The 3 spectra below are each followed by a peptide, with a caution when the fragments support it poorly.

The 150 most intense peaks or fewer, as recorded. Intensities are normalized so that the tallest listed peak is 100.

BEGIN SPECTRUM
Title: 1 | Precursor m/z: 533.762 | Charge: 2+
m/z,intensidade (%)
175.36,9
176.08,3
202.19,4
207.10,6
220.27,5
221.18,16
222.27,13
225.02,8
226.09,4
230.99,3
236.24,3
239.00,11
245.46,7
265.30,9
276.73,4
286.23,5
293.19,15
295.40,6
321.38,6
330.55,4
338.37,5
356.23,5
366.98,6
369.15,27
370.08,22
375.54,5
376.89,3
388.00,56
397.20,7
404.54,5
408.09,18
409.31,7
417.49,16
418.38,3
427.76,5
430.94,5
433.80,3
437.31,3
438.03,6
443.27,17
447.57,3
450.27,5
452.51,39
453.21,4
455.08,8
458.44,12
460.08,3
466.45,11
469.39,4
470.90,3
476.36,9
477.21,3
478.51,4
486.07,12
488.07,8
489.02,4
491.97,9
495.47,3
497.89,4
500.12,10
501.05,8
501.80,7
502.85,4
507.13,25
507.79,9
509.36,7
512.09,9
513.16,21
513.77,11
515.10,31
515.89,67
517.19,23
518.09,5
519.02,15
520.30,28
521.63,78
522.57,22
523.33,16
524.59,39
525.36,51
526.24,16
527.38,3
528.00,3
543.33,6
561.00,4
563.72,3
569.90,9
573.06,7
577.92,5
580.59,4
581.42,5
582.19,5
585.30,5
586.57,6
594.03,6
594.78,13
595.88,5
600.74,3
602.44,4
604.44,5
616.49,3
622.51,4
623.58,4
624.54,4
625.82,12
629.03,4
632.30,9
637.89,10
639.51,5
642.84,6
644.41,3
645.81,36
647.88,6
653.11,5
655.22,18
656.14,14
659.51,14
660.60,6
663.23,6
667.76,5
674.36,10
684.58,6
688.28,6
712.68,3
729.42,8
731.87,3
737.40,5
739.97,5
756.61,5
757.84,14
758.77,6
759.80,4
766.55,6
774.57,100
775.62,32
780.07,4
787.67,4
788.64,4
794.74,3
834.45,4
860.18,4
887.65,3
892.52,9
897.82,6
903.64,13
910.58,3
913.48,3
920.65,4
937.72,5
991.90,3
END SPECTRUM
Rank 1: YEDEINKR 80%
Annotation: 175.36 is y1, 417.49 is y3, 659.51 is y5, 774.57 is y6, 388.00 is y6^2, 903.64 is y7, 452.51 is y7^2, 293.19 is b2, 408.09 is b3, 892.52 is b7, 632.30 is b5-H2O, 265.30 is a2, 524.59 is parent-H2O^2, 418.38 is y3 M+1, 660.60 is y5 M+1, 775.62 is y6 M+1

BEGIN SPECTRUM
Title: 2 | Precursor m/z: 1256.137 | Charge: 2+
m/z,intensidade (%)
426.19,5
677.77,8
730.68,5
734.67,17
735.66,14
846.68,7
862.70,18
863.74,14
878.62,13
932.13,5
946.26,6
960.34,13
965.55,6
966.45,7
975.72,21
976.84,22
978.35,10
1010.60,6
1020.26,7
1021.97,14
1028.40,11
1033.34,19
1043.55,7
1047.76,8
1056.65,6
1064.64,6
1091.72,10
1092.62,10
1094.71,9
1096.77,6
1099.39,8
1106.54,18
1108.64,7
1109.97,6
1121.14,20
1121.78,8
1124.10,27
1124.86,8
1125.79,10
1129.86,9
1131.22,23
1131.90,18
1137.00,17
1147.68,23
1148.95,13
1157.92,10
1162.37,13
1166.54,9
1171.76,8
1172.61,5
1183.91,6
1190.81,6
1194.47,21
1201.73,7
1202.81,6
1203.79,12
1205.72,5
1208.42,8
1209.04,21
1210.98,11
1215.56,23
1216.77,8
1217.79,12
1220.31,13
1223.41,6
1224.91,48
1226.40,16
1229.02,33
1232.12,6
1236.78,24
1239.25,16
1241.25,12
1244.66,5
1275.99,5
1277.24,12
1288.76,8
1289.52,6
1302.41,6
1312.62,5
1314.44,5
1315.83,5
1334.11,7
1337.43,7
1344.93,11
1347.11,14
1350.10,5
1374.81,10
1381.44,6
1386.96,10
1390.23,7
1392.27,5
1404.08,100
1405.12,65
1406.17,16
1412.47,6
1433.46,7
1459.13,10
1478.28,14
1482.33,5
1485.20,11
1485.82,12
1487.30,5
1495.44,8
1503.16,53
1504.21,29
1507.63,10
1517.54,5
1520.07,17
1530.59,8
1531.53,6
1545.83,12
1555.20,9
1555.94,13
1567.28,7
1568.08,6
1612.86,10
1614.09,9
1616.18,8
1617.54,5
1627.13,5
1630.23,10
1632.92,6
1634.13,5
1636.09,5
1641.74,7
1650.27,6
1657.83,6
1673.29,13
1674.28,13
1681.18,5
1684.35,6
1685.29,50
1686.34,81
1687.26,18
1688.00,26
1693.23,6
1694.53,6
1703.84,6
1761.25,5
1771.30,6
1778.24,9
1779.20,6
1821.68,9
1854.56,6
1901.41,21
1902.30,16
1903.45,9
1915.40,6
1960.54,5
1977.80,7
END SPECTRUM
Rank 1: EGNFYGGNGIVGAQTALGAGLAFAQK 99%
Modified residues: none
Molecular formula: C112H171N31O35
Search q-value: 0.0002
Annotation: 677.77 is y6, 734.67 is y7, 862.70 is y9, 975.72 is y10, 1275.99 is y13, 1347.11 is y14, 1404.08 is y15, 1503.16 is y16, 1616.18 is y17, 1673.29 is y18, 1901.41 is y21, 1106.54 is y23^2, 1108.64 is b11, 1236.78 is b13, 1129.86 is y12-H2O, 1386.96 is y15-NH3, 878.62 is b9-H2O, 1091.72 is b11-NH3, 1632.92 is b17-NH3, 1147.68 is b12-H2O or y12, 1405.12 is y15 M+1, 1504.21 is y16 M+1, 1674.28 is y18 M+1, 1902.30 is y21 M+1

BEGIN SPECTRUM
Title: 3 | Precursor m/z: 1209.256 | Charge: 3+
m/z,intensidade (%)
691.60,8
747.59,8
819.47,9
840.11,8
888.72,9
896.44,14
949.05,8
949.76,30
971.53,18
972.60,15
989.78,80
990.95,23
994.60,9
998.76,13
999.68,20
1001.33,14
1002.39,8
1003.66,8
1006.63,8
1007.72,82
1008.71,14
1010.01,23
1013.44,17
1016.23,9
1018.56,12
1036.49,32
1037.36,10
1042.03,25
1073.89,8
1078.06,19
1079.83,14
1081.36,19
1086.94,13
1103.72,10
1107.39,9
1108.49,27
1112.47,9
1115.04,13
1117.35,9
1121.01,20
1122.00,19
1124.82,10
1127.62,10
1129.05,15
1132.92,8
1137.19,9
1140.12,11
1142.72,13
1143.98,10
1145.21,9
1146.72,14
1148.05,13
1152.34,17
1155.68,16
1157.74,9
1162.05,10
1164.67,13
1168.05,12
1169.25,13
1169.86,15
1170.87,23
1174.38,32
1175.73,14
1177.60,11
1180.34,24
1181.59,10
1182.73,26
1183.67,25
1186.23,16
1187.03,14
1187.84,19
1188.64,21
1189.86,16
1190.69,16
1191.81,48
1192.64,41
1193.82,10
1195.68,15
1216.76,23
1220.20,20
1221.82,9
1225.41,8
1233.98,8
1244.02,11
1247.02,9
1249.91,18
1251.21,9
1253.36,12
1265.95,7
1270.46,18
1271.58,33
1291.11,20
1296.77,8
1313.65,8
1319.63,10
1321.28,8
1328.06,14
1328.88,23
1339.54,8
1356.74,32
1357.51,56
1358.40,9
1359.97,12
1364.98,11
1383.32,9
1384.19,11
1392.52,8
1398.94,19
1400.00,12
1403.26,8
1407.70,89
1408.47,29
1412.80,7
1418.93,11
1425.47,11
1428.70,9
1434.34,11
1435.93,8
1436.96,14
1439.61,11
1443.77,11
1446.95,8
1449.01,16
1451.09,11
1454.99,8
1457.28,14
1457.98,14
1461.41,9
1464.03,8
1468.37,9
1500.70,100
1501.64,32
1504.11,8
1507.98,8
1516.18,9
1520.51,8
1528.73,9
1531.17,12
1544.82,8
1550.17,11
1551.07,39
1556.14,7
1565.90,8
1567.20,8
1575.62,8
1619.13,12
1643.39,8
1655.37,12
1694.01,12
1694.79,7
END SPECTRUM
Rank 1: ALDEVVSVTGDGTNDAPALHEADVGLAM[Oxidation]GISGTEVAK 65%
Annotation: 691.60 is y7, 1191.81 is y24^2, 1356.74 is y28^2, 1500.70 is y31^2, 971.53 is b10, 1544.82 is b16, 1383.32 is b28^2, 1468.37 is b30^2

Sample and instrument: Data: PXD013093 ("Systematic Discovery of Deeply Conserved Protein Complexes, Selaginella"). The material is from Selaginella moellendorffii. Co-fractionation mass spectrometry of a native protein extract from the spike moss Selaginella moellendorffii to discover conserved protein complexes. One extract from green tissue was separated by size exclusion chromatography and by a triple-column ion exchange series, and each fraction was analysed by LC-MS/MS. The peptides come from proteins digested with trypsin. The data come from Orbitrap Fusion Lumos. MS2 resolution: low (0.5 m/z tolerance).